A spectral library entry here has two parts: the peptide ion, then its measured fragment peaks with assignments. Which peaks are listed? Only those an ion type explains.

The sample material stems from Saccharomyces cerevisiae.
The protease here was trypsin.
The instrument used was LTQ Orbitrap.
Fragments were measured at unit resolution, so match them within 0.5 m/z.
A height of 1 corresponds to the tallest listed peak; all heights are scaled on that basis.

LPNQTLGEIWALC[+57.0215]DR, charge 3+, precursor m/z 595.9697
1223.61 : 0.17 <b11>
1152.56 : 0.06 <b10>
967.57 : 0.15 <b9 13C>
966.54 : 0.60 <b9>
854.59 : 0.06 <b8 13C>
853.51 : 0.35 <b8>
821.46 : 0.07 <y6 13C>
820.41 : 0.40 <y6>
748.89 : 0.08 <b13 2+>
668.94 : 0.68 <b12 2+>
667.47 : 0.12 <b6>
635.43 : 0.09 <y5 13C>
634.39 : 0.65 <y5>
612.48 : 0.99 <b11 2+>
576.82 : 0.48 <b10 2+>
564.43 : 0.09 <y4 13C>
563.37 : 1.00 <y4>
483.88 : 0.10 <b9 2+>
467.44 : 0.08 <y7 2+>
451.39 : 0.08 <y3 13C>
450.31 : 0.85 <y3>
410.89 : 0.35 <y6 2+>
317.68 : 0.05 <y5 2+>
290.25 : 0.10 <y2>
282.31 : 0.06 <y4 2+>
Assignment confidence: secure

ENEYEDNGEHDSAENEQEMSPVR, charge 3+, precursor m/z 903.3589
1233.28 : 0.26 <y21 2+>
1169.73 : 0.30 <b20 2+>
1168.45 : 0.41 <y20 2+>
1126.09 : 0.33 <b19 2+>
1089.49 : 0.36 <y9>
1087.17 : 0.68 <y19 2+>
1051.60 : 0.81 <b18-H2O 2+>
1022.66 : 0.59 <y18 2+>
964.90 : 0.23 <y17 2+>
923.02 : 0.41 <b16-H2O 2+>
894.44 : 1.00 <b7>
846.49 : 0.37 <y7>
718.47 : 0.52 <y6>
589.40 : 0.54 <y5>
458.37 : 0.58 <y4>
371.30 : 0.40 <y3>
Assignment confidence: secure